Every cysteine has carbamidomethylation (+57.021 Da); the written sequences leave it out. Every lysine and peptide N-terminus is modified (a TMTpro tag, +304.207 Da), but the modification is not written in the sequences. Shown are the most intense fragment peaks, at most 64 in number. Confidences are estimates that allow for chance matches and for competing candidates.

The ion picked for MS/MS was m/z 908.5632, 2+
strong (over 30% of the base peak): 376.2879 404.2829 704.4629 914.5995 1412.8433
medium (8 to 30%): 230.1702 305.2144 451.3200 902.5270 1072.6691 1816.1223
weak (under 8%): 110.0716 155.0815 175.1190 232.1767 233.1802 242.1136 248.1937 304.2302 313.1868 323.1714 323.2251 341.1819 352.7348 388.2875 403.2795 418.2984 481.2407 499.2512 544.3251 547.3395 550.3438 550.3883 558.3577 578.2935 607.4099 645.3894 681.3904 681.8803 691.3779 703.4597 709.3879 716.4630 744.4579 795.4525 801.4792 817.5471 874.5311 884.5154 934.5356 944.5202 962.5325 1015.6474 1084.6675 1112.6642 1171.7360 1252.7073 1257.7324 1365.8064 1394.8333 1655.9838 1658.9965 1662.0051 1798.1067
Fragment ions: 451.3200 y1 +K | 550.3883 y2 +V | 607.4099 y3 +G | 704.4629 y4 +P | 817.5471 y5 +L | 914.5995 y6 +P | 1015.6474 y7 +T | 1072.6691 y8 +G | 1171.7360 y9 +V | 1412.8433 y12 +PGS | 404.2829 b1 +V | 558.3577 b3 +PG | 645.3894 b4 +S | 744.4579 b5 +V | 801.4792 b6 +G | 902.5270 b7 +T | 1112.6642 b9 +PL | 1365.8064 b12 +PGV | 1394.8333 y12-18 | 884.5154 b7-18 | 376.2879 a1 | 716.4630 a5 | 874.5311 a7 | 1084.6675 a9 | 1816.1223 precursor | 155.0815 PG internal | 242.1136 PGS internal | 341.1819 PGSV internal | 499.2512 PGSVGT internal | 305.2144 cleaved tag
Peptide matches:
  VPGSVGTPLPGVK: 99%
Modified residues: only the fixed ones; Molecular formula: C71[13C]14H144N16[15N]4O22; Calculated mass: 1815.1115 Da; Error: +0.2 ppm; Matched intensity: 81%; Backbone bonds with an ion: 11 of 12; Protein: Malonate--CoA ligase ACSF3, mitochondrial (ACSF3, A0A9F5MUZ1); Observed mass: 1815.112 Da; Order not fixed by the main ion series: P2-G3

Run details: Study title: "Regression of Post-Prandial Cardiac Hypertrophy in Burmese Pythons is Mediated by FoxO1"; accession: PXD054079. Taxonomy: Python bivittatus. The sample: material: heart ventricle tissue; mixed: pooled feeding timepoints (TMT multiplex). Protein cleavage by trypsin. The mass spectrometer was Q Exactive HF-X. Charge deconvolution was applied to those fragments whose charge was readable.